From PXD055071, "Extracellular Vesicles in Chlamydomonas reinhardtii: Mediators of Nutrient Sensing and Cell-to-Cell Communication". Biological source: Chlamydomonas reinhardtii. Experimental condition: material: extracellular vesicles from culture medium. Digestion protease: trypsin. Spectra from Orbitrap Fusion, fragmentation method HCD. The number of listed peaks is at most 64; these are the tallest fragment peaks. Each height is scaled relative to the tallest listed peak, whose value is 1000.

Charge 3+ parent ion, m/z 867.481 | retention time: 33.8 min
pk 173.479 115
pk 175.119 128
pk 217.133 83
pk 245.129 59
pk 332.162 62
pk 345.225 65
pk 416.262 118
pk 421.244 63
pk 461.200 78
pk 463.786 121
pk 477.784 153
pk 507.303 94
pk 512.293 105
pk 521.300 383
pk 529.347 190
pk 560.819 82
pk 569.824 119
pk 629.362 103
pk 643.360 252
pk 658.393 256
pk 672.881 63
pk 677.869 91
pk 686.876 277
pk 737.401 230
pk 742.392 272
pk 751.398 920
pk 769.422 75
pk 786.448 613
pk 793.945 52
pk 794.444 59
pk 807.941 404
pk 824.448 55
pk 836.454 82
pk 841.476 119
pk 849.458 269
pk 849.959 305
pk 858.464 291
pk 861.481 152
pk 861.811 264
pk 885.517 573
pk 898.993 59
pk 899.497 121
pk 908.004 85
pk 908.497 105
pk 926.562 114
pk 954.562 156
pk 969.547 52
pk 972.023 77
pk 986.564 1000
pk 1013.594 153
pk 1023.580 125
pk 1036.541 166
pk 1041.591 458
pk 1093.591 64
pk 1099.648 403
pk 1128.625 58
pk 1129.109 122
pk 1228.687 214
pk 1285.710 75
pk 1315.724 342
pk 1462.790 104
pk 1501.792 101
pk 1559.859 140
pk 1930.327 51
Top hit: (tmt)-DRPTAALSPFSELTVQELAAVR
Assignment confidence: firm, 99%
Could also be: nothing close
Mods: a TMT 6/10/11-plex tag on the N-terminus
Chemical formula: C112[13C]4H191N30[15N]O36
Intensity explained: 88%
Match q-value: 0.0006
Protein: Amine oxidase (CHLRE_13g572750v5, A0A2K3CZT6)
Taxon: Chlamydomonas reinhardtii
Residues the ladder does not order: D1-A6, A20-V21
Assigned peaks: 175.119: y1, 217.133: internal-PF-CO, 245.129: internal-PF, 332.162: internal-SPF, 345.225: y3, 416.262: y4, 421.244: b6 2+, 477.784: b7 2+, 512.293: b8-H2O 2+, 521.300: b8 2+, 529.347: y5, 560.819: b9-H2O 2+, 569.824: b9 2+, 643.360: b10 2+, 658.393: y6, 677.869: b11-H2O 2+, 686.876: b11 2+, 742.392: b12-H2O 2+, 751.398: b12 2+, 769.422: y7-NH3, 786.448: y7, 807.941: b13 2+, 824.448: b6-NH3, 841.476: b6, 849.458: b14-H2O 2+, 849.959: b14-H2O 2+ isotope, 858.464: b14 2+, 861.481: p-H2O 3+, 861.811: p-NH3 3+, 885.517: y8, 898.993: b15-H2O 2+, 899.497: b15-H2O 2+ isotope, 908.004: b15 2+, 926.562: a7, 954.562: b7, 969.547: y9-NH3, 972.023: b16 2+, 986.564: y9, 1013.594: a8, 1023.580: b8-H2O, 1036.541: b17 2+, 1041.591: b8, 1099.648: y10, 1228.687: y11, 1285.710: b10, 1315.724: y12, 1462.790: y13, 1501.792: b12, 1559.859: y14